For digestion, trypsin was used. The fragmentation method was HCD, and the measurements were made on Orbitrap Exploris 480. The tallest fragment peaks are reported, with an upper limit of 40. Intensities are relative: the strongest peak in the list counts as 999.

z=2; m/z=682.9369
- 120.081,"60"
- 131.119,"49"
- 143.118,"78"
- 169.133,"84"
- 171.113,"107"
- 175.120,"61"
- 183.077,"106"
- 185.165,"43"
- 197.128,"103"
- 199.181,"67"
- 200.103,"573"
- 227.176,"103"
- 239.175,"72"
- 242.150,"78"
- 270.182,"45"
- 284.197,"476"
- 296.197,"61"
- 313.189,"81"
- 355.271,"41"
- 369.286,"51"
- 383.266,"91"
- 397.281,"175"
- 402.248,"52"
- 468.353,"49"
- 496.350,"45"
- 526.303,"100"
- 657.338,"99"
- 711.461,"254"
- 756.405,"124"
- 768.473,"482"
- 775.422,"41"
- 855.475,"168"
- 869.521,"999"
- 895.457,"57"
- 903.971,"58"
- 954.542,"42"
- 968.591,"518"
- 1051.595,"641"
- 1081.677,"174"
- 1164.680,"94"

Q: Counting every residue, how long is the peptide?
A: Residues: 13.

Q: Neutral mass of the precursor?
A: 1363.859 Da, obtained as 2 × (m/z − 1.00728).

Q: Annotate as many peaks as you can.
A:
- y1 +R, 175.12
- y3 +IN, 402.25
- y7, 768.47
- y8 +T, 869.52
- y9 +V, 968.59
- y10 +L, 1081.68
- b2 +GL, 171.11
- b3 +L, 284.20
- b4 +L, 397.28
- b5 +V, 496.35
- a2, 143.12
- a4, 369.29
- a5, 468.35
- internal LL-CO, 199.18
- internal LL, 227.18

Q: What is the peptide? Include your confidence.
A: GLLLVTGPLVINR
How sure: 99%

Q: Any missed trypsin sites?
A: Missed sites: 0.

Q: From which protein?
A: Large ribosomal subunit protein eL6 (Rpl6, P47911), residues 179 to 191.

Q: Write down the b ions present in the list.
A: b2, b3, b4 and b5.